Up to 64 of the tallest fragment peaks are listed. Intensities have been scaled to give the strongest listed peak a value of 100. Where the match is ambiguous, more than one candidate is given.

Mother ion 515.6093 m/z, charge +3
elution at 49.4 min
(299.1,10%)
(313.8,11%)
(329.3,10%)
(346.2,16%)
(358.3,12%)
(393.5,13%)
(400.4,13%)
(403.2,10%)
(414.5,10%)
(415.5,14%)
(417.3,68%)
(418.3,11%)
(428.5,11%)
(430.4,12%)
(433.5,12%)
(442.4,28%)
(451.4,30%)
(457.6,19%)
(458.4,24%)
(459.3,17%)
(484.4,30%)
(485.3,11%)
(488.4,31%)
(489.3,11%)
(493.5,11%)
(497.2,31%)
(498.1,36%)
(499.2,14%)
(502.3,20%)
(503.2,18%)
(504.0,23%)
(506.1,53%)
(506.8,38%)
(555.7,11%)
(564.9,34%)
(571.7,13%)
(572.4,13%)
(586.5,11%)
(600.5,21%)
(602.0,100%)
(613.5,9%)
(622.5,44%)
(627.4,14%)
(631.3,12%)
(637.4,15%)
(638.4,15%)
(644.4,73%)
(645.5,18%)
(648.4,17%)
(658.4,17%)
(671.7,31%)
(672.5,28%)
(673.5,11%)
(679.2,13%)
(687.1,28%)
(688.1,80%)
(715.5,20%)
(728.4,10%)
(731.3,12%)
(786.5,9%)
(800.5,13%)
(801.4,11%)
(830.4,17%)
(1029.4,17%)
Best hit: GLMTVEQAAQVAQAK, 99%
PTMs: none
Formula: C65H113N19O22S
Calculated monoisotopic mass: 1543.8028 Da
Mass error: +2.1 ppm
Intensity explained: 40%
Bond coverage: 11 of 14
Order not fixed by the main ion series: G1-L2, Q13-K15
Peak assignments:
(299.1,10%) ?
(313.8,11%) ?
(329.3,10%) ?
(346.2,16%) y_3
(358.3,12%) y_7²⁺
(393.5,13%) ?
(400.4,13%) ?
(403.2,10%) b_4
(414.5,10%) ?
(415.5,14%) ?
(417.3,68%) y_4
(418.3,11%) y_4 13C
(428.5,11%) ?
(430.4,12%) ?
(433.5,12%) ?
(442.4,28%) ?
(451.4,30%) b_9²⁺
(457.6,19%) ?
(458.4,24%) ?
(459.3,17%) ?
(484.4,30%) b_5-H2O
(485.3,11%) b_5-H2O 13C
(488.4,31%) ?
(489.3,11%) ?
(493.5,11%) ?
(497.2,31%) ?
(498.1,36%) ?
(499.2,14%) ?
(502.3,20%) b_5
(503.2,18%) ?
(504.0,23%) ?
(506.1,53%) ?
(506.8,38%) ?
(555.7,11%) ?
(564.9,34%) b_11²⁺
(571.7,13%) ?
(572.4,13%) ?
(586.5,11%) ?
(600.5,21%) b_12²⁺
(602.0,100%) ?
(613.5,9%) ?
(622.5,44%) y_12²⁺
(627.4,14%) y_6-NH3
(631.3,12%) b_6
(637.4,15%) ?
(638.4,15%) ?
(644.4,73%) y_6
(645.5,18%) y_6 13C
(648.4,17%) ?
(658.4,17%) ?
(671.7,31%) ?
(672.5,28%) ?
(673.5,11%) ?
(679.2,13%) ?
(687.1,28%) ?
(688.1,80%) y_13²⁺
(715.5,20%) y_7
(728.4,10%) ?
(731.3,12%) ?
(786.5,9%) y_8
(800.5,13%) ?
(801.4,11%) ?
(830.4,17%) b_8
(1029.4,17%) b_10

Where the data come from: Enzymatic digestion was performed using trypsin. Spectra were acquired by CID fragmentation; the instrument was LTQ Orbitrap Velos. Fragment masses are of low resolution, good to about 0.5 m/z.